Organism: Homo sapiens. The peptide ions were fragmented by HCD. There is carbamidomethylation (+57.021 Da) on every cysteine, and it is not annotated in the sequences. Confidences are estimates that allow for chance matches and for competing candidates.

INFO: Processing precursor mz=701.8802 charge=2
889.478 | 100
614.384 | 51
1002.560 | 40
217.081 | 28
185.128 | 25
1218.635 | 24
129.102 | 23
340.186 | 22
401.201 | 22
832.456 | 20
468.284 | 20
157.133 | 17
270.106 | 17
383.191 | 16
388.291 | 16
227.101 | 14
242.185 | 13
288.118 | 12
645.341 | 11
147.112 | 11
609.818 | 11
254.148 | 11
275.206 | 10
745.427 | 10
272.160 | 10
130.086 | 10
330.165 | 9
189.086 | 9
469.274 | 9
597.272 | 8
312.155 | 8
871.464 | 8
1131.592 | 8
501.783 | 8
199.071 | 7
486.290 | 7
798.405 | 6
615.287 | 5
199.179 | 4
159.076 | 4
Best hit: IASELGSMPELKK (confident, 99%)
PTMs: none; Precursor mass error: -5.6 ppm; From protein: Leucine--tRNA ligase, cytoplasmic (LARS1, Q9P2J5); Position in protein: 972-984; Species: Homo sapiens; Observed mass: 1401.746 Da; Order not fixed by the main ion series: P9-E10
Assignments: 147.112 y1 | 275.206 y2 | 388.291 y3 | 614.384 y5 | 745.427 y6 | 832.456 y7 | 889.478 y8 | 1002.560 y9 | 501.783 y9++ | 1218.635 y11 | 609.818 y11++ | 645.341 y12++ | 185.128 b2 | 272.160 b3 | 401.201 b4 | 129.102 y1-H2O | 130.086 y1-NH3 | 871.464 y8-H2O | 254.148 b3-H2O | 383.191 b4-H2O | 157.133 a2 | 159.076 int AS | 189.086 int SE-CO | 199.071 int SE-H2O | 217.081 int SE | 227.101 int PE | 242.185 int LK | 270.106 int ASE-H2O | 288.118 int ASE | 312.155 int SEL-H2O | 330.165 int SEL | 340.186 int PEL